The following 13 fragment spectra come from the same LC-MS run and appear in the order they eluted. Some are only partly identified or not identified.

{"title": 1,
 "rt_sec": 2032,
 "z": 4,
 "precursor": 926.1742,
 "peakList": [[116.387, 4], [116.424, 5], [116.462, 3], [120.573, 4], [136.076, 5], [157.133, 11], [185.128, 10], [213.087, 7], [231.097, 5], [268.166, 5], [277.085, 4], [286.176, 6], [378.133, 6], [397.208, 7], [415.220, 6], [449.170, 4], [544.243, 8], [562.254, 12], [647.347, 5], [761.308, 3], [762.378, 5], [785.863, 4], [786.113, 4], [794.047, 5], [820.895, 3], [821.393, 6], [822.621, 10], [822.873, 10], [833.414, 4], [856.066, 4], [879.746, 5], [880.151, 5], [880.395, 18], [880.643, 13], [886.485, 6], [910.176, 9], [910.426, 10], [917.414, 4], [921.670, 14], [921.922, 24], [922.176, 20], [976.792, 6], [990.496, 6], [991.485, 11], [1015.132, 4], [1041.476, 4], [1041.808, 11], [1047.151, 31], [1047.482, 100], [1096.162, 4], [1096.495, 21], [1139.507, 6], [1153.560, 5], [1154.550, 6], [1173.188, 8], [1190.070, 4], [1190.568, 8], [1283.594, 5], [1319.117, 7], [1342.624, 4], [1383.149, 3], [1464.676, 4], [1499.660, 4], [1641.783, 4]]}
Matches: {"ALTEM[Oxidation]PDYQAADERPNNQPTTSTYGTAN[Deamidated]TENRK": "95%"}
Calculated monoisotopic mass: 3700.6547 Da | Intensity explained: 70% | Backbone bonds with an ion: 17 of 32 | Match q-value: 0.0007
Fragment assignments: 647.347: y5, 762.378: y6, 833.414: y7, 991.485: y9, 1154.550: y10, 1342.624: y12, 1641.783: y15, 821.393: y15++, 1190.568: y21++, 794.047: y21+++, 1283.594: y23++, 856.066: y23+++, 1319.117: y24++, 879.746: y24+++, 1383.149: y25++, 1464.676: y26++, 976.792: y26+++, 1015.132: y27+++, 1047.482: y28+++, 1096.495: y29+++, 1139.507: y30+++, 1173.188: y31+++, 185.128: b2, 286.176: b3, 415.220: b4, 562.254: b5, 268.166: b3-H2O, 397.208: b4-H2O, 544.243: b5-H2O, 157.133: a2, 910.176: precursor-CH4SO++++, 921.670: precursor-H2O++++, 921.922: precursor-NH3++++, 213.087: internal PD, 231.097: internal TE, 277.085: internal EM[Oxidation], 378.133: internal TEM[Oxidation], 136.076: Imm-Y, 910.426: precursor-CH4SO++++ isotope, 922.176: precursor-NH3++++ isotope

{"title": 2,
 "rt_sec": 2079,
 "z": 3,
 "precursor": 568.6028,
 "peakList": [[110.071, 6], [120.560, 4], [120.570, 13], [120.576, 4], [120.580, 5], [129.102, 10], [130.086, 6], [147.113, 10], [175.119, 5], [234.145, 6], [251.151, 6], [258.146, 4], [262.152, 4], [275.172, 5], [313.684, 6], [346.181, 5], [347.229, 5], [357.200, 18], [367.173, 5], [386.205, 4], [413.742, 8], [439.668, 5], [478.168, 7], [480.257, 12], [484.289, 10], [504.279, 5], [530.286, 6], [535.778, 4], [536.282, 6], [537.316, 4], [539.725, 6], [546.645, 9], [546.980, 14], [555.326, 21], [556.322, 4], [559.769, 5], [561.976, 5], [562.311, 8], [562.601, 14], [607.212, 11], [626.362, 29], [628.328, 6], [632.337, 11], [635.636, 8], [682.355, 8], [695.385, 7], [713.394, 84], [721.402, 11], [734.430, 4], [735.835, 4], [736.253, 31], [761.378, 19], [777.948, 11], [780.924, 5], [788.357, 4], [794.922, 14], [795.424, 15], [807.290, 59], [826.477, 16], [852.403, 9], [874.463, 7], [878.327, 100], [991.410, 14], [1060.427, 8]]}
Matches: {"D[Dehydrated]DQHEEAALSAAHLSK": "45%", "DD[Dehydrated]QHEEAALSAAHLSK": "45%"}
The peaks do not settle the modification site.
Fragment assignments (first sequence): 147.113: y1, 234.145: y2, 347.229: y3, 484.289: y4, 555.326: y5, 626.362: y6, 313.684: y6++, 713.394: y7, 357.200: y7++, 826.477: y8, 413.742: y8++, 682.355: y13++, 478.168: b4, 607.212: b5, 736.253: b6, 807.290: b7, 878.327: b8, 439.668: b8++, 991.410: b9, 539.725: b10++, 735.835: b14++, 129.102: y1-H2O, 130.086: y1-NH3, 537.316: y5-H2O, 695.385: y7-H2O, 1060.427: b10-H2O, 562.601: precursor-H2O+++, 852.403: precursor++, 251.151: internal HL, 367.173: internal SAAH, 110.071: Imm-H

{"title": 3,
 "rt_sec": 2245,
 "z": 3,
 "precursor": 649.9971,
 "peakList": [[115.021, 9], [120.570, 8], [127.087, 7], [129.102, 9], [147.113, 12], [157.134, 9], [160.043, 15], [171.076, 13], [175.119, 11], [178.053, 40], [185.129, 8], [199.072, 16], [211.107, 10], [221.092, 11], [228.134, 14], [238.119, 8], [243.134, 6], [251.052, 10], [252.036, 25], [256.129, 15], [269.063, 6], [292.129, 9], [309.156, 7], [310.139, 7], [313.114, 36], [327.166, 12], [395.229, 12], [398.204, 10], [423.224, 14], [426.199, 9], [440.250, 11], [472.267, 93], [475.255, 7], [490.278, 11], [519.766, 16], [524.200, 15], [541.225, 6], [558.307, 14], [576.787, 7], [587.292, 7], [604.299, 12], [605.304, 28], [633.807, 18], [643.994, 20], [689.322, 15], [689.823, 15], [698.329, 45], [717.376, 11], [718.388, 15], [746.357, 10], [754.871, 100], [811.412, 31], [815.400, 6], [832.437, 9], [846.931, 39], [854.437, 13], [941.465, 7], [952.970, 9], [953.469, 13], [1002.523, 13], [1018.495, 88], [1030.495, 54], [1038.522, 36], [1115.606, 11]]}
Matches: {"[Delta:H(2)C(2)]-QTAIIENNPSHLEQAEK": "70%"}
Fragment assignments: 147.113: y1, 475.255: y4, 604.299: y5, 717.376: y6, 854.437: y7, 941.465: y8, 1038.522: y9, 519.766: y9++, 576.787: y10++, 633.807: y11++, 698.329: y12++, 754.871: y13++, 811.412: y14++, 846.931: y15++, 256.129: b2, 327.166: b3, 440.250: b4, 129.102: y1-H2O, 689.322: y12-H2O++, 746.357: y13-NH3++, 238.119: b2-H2O, 309.156: b3-H2O, 310.139: b3-NH3, 423.224: b4-NH3, 127.087: a1, 228.134: a2, 643.994: precursor-H2O+++, 157.134: internal AI-CO, 185.129: internal AI, 243.134: internal IE, 689.823: y12-H2O++ isotope

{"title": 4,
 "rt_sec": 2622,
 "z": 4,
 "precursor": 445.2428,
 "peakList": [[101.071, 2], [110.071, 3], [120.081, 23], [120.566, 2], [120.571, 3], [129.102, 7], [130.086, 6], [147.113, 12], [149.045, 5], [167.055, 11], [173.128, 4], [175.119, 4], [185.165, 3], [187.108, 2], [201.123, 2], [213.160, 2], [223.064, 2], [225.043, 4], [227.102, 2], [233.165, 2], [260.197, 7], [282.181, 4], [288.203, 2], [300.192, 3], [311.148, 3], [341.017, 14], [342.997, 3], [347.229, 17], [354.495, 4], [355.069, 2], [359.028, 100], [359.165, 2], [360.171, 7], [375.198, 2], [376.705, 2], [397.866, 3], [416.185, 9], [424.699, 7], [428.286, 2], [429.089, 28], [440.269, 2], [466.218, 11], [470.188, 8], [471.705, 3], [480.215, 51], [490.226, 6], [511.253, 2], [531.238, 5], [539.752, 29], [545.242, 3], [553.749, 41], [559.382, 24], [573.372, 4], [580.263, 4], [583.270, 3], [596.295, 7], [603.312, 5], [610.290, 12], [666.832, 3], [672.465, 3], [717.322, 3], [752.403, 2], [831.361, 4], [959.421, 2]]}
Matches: {"[Carbamidomethyl]-THFHHNQFIIVSLK": "40%", "TH[Carbamidomethyl]FHHNQFIIVSLK": "15%", "THFH[Carbamidomethyl]HNQFIIVSLK": "15%"}
The peaks do not settle the modification site.
Fragment assignments (first sequence): 147.113: y1, 260.197: y2, 347.229: y3, 559.382: y5, 672.465: y6, 580.263: b4, 717.322: b5, 359.165: b5++, 831.361: b6, 416.185: b6++, 959.421: b7, 480.215: b7++, 553.749: b8++, 610.290: b9++, 666.832: b10++, 129.102: y1-H2O, 130.086: y1-NH3, 428.286: y4-H2O, 471.705: b7-NH3++, 173.128: internal SL-CO, 185.165: internal IV-CO, 187.108: internal VS, 201.123: internal SL, 213.160: internal IV, 282.181: internal IVS-H2O, 300.192: internal IVS, 101.071: Imm-Q, 110.071: Imm-H, 120.081: Imm-F

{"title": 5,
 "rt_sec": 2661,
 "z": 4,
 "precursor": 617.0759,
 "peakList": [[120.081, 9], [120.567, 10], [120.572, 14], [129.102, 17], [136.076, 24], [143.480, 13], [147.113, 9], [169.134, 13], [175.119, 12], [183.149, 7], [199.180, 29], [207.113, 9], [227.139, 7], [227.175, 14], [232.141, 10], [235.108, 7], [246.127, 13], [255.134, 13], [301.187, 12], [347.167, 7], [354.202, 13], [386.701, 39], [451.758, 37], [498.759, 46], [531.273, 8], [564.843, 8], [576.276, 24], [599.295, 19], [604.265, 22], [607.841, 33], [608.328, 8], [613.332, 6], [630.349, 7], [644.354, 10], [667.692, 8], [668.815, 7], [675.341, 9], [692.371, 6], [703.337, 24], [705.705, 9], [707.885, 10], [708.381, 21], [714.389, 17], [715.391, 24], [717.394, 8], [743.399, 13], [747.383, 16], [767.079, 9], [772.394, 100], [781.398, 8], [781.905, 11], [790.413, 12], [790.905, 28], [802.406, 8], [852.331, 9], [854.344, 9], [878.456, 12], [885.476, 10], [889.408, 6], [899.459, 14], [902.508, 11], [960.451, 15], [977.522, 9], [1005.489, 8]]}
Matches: none found

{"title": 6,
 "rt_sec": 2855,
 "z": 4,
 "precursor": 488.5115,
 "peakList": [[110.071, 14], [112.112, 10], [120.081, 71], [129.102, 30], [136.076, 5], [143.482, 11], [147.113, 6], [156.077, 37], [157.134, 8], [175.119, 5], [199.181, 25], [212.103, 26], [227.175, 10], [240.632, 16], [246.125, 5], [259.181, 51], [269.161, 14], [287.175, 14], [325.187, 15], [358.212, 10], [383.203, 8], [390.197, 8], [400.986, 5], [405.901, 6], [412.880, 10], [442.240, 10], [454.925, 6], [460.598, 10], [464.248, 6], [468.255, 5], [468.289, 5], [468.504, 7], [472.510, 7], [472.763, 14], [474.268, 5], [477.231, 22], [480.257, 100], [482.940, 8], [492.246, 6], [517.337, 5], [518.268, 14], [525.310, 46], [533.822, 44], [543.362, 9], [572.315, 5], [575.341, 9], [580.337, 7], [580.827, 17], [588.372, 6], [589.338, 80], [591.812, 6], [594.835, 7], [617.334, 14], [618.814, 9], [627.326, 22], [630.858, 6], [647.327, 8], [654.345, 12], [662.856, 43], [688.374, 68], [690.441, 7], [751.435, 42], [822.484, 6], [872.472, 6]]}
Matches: {"KLALTASHINQM[Oxidation]FPNIH": "99%"}
Calculated monoisotopic mass: 1950.0146 Da | Intensity explained: 51% | Backbone bonds with an ion: 9 of 16 | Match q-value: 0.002
Fragment assignments: 156.077: y1, 269.161: y2, 383.203: y3, 480.257: y4, 240.632: y4++, 627.326: y5, 822.484: b8, 468.289: b9++, 525.310: b10++, 589.338: b11++, 662.856: b12++, 442.240: b12+++, 580.337: b11-H2O++, 580.827: b11-NH3++, 654.345: b12-NH3++, 472.510: precursor-CH4SO++++, 212.103: internal PN, 325.187: internal PNI, 110.071: Imm-H, 120.081: Imm-F, 472.763: precursor-CH4SO++++ isotope

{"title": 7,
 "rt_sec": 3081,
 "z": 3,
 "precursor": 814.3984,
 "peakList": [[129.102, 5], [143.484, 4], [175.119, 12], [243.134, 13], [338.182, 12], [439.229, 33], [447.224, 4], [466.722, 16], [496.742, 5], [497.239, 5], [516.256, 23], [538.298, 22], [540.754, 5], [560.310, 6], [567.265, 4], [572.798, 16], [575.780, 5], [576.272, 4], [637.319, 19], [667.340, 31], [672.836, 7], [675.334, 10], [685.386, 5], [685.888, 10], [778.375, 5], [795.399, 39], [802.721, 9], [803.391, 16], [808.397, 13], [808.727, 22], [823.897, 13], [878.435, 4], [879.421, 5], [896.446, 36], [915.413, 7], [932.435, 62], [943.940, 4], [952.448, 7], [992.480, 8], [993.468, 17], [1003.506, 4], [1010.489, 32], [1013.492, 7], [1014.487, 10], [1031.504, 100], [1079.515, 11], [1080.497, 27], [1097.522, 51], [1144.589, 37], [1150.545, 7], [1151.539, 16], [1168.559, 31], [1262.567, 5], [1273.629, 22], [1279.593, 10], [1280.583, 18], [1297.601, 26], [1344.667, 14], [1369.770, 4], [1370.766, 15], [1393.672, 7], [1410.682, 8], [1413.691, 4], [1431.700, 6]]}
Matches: {"[Delta:H(2)C(2)]-KYELDQEVIEASNTQEVTYR": "30%"}
Fragment assignments: 175.119: y1, 338.182: y2, 439.229: y3, 538.298: y4, 667.340: y5, 795.399: y6, 896.446: y7, 1010.489: y8, 1097.522: y9, 1168.559: y10, 1297.601: y11, 1410.682: y12, 447.224: b3, 560.310: b4, 675.334: b5, 803.391: b6, 932.435: b7, 466.722: b7++, 1031.504: b8, 516.256: b8++, 1144.589: b9, 572.798: b9++, 1273.629: b10, 637.319: b10++, 1344.667: b11, 672.836: b11++, 1431.700: b12, 823.897: b14++, 952.448: b16++, 778.375: y6-NH3, 878.435: y7-H2O, 879.421: y7-NH3, 992.480: y8-H2O, 993.468: y8-NH3, 496.742: y8-H2O++, 497.239: y8-NH3++, 1079.515: y9-H2O, 1080.497: y9-NH3, 540.754: y9-NH3++, 1150.545: y10-H2O, 1151.539: y10-NH3, 575.780: y10-H2O++, 576.272: y10-NH3++, 1279.593: y11-H2O, 1280.583: y11-NH3, 915.413: b7-NH3, 1013.492: b8-H2O, 1413.691: b12-H2O, 943.940: b16-NH3++, 1003.506: a8, 808.397: precursor-H2O+++, 808.727: precursor-NH3+++, 243.134: internal EL

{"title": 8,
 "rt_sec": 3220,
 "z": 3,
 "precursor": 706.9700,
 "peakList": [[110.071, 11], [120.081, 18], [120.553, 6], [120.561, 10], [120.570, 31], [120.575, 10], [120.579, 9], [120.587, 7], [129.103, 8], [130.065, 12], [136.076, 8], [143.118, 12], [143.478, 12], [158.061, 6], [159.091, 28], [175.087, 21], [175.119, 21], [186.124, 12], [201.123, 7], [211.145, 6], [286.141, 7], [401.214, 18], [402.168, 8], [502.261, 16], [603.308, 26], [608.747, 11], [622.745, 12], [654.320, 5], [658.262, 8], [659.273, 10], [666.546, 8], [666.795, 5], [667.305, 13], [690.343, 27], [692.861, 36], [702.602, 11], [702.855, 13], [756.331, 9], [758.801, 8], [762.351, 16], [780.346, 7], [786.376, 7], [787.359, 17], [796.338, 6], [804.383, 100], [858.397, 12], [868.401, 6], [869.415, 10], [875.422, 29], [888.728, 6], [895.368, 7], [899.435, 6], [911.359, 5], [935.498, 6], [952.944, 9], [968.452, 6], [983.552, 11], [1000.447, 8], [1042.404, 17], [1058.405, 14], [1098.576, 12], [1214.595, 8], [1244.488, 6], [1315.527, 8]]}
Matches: {"SFHNFFDM[Dioxidation]WANSTTPER": "85%", "SFHNFFDMW[Dioxidation]ANSTTPER": "5%"}
The peaks do not settle the modification site.
Calculated monoisotopic mass: 2117.8901 Da | Intensity explained: 48% | Backbone bonds with an ion: 10 of 16 | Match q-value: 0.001
Fragment assignments (first sequence): 175.119: y1, 401.214: y3, 502.261: y4, 603.308: y5, 690.343: y6, 804.383: y7, 875.422: y8, 780.346: b6, 895.368: b7, 1058.405: b8, 1244.488: b9, 622.745: b9++, 1315.527: b10, 658.262: b10++, 758.801: b12++, 786.376: y7-H2O, 787.359: y7-NH3, 858.397: y8-NH3, 110.071: Imm-H, 120.081: Imm-F, 159.091: Imm-W

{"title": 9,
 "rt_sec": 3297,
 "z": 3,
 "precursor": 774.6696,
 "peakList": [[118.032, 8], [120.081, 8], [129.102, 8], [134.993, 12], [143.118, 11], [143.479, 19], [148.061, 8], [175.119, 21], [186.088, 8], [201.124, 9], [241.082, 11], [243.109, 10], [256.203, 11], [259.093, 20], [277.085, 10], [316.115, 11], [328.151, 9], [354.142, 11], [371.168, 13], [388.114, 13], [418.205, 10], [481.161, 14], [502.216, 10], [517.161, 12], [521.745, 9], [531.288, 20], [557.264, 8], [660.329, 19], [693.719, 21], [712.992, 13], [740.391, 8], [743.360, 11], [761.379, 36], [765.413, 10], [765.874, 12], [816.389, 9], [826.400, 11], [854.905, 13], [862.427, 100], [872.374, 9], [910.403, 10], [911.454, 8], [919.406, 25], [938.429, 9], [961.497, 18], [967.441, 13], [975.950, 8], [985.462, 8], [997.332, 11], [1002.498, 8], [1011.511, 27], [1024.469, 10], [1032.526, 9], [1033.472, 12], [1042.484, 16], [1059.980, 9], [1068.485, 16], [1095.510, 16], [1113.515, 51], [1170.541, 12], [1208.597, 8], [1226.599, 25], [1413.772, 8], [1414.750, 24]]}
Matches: {"GAGGQPTTSDLGAIVEEEEM[Oxidation]E[Carbamidomethyl]E": "30%"}
Fragment assignments: 148.061: y1, 481.161: y3, 997.332: y7, 186.088: b3, 243.109: b4, 371.168: b5, 872.374: b10, 985.462: b11, 1042.484: b12, 1113.515: b13, 1226.599: b14, 316.115: y2-H2O, 354.142: b5-NH3, 967.441: b11-H2O, 1024.469: b12-H2O, 1095.510: b13-H2O, 1208.597: b14-H2O, 502.216: internal PTTSD

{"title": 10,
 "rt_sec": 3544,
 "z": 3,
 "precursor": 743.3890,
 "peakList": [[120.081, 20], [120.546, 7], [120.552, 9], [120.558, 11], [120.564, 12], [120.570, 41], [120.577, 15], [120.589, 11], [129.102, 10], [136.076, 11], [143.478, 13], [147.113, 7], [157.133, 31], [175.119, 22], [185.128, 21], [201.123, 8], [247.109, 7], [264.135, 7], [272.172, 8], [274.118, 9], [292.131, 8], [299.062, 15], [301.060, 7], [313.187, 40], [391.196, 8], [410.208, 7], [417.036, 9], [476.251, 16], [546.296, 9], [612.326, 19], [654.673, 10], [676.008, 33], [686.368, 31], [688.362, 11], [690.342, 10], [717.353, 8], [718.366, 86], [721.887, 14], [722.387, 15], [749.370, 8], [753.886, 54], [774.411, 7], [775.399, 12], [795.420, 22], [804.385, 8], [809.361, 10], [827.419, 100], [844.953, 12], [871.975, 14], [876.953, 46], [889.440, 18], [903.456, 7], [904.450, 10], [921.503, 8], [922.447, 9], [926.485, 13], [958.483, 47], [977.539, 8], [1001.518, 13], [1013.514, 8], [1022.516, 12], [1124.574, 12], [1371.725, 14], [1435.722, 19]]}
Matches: {"AIQYVFAPDVM[Oxidation]EK[Carbamidomethyl]DFLLR": "40%", "AIQYVFAPDVM[Oxidation]EKD[Carbamidomethyl]FLLR": "15%", "AIQYVFAPDVM[Oxidation]E[Carbamidomethyl]KDFLLR": "15%"}
The peaks do not settle the modification site.
Fragment assignments (first sequence): 175.119: y1, 977.539: y7, 1124.574: y8, 612.326: y9++, 1435.722: y11, 718.366: y11++, 753.886: y12++, 827.419: y13++, 876.953: y14++, 958.483: y15++, 1022.516: y16++, 185.128: b2, 313.187: b3, 476.251: b4, 722.387: b6, 1371.725: y11-CH4SO, 686.368: y11-CH4SO++, 721.887: y12-CH4SO++, 795.420: y13-CH4SO++, 844.953: y14-CH4SO++, 926.485: y15-CH4SO++, 1013.514: y16-H2O++, 157.133: a2, 247.109: internal VM[Oxidation], 264.135: internal QY-CO, 292.131: internal QY, 391.196: internal QYV, 410.208: internal YVF, 120.081: Imm-F, 136.076: Imm-Y

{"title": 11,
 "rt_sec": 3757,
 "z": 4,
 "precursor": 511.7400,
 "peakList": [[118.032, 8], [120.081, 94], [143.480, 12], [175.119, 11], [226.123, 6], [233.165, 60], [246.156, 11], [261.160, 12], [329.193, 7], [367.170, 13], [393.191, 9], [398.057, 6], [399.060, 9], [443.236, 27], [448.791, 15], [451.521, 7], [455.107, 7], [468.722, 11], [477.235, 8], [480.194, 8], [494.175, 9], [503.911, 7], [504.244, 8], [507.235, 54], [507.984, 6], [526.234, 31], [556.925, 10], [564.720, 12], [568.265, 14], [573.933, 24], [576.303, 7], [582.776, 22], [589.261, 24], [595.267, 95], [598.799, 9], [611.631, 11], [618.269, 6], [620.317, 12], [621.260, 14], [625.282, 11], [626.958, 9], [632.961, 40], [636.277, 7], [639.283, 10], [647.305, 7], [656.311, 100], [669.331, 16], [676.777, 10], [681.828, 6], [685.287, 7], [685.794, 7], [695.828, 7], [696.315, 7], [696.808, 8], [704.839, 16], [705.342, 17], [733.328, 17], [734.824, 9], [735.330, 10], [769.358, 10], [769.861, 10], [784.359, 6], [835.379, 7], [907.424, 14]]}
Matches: {"FLDTVVQLLEDPENM[Oxidation]AR with a calcium ion in place of two protons (+37.947 Da) (unlocalised)": "90%"}
Fragment assignments: 175.119: y1, 246.156: y2, 393.191: y3, 507.235: y4, 636.277: y5, 733.328: y6, 367.170: y6++, 564.720: y9++, 621.260: y10++, 685.287: y11++, 734.824: y12++, 784.359: y13++, 261.160: b2, 477.235: b4, 576.303: b5, 329.193: y3-CH4SO, 443.236: y4-CH4SO, 618.269: y5-H2O, 669.331: y6-CH4SO, 589.261: y10-CH4SO++, 676.777: y11-NH3++, 233.165: a2, 120.081: Imm-F, 685.794: y11++ isotope, 735.330: y12++ isotope

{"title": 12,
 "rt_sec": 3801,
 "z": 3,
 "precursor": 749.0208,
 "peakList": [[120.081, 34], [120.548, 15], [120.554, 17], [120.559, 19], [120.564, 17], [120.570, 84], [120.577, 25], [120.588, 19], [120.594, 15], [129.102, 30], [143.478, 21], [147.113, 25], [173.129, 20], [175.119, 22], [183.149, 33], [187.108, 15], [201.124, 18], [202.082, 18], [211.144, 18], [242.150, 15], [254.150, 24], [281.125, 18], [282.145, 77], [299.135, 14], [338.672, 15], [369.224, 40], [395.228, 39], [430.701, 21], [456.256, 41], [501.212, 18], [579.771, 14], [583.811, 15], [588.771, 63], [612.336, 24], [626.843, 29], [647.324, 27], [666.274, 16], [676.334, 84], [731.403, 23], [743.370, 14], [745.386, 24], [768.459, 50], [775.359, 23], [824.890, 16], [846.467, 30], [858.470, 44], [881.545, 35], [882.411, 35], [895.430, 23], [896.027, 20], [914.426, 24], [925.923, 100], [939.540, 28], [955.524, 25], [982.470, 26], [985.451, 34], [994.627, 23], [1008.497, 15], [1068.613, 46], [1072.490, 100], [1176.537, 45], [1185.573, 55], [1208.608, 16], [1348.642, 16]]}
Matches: {"AD[Dehydrated]LLSDVSNYISADDTAHDLK": "85%"}
Calculated monoisotopic mass: 2244.0546 Da | Intensity explained: 32% | Backbone bonds with an ion: 11 of 20 | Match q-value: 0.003
Fragment assignments: 147.113: y1, 914.426: y8, 985.451: y9, 1072.490: y10, 1185.573: y11, 1348.642: y12, 775.359: y14++, 824.890: y15++, 882.411: y16++, 925.923: y17++, 982.470: y18++, 282.145: b3, 395.228: b4, 129.102: y1-H2O, 254.150: a3

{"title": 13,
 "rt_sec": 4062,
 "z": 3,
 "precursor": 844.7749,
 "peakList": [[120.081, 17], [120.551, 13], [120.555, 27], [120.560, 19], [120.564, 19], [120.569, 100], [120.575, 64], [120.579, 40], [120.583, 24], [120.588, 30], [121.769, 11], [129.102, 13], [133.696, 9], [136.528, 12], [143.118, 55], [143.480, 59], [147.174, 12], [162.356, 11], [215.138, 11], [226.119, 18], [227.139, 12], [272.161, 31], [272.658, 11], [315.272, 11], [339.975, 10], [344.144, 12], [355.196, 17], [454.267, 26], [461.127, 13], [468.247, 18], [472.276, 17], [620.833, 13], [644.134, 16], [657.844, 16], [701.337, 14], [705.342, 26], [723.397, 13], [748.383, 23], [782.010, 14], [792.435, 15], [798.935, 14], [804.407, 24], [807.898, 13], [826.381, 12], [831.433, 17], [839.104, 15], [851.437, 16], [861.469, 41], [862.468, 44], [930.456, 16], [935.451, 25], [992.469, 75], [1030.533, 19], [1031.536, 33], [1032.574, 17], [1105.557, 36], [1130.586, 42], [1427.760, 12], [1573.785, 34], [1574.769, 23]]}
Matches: no confident match

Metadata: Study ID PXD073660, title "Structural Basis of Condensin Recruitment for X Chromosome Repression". Biological source: Caenorhabditis elegans. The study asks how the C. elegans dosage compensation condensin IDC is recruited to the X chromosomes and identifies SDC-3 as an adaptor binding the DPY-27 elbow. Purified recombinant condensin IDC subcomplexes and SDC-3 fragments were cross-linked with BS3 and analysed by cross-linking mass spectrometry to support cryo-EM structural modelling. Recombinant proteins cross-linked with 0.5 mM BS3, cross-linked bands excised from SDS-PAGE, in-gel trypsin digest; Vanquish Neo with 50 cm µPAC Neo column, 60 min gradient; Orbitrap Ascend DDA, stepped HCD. The sample: treatment: BS3 cross-linking; dose: 0.5 mM BS3; extract: in-gel trypsin digest of cross-linked bands. Enzyme: trypsin. Acquired on Orbitrap Ascend.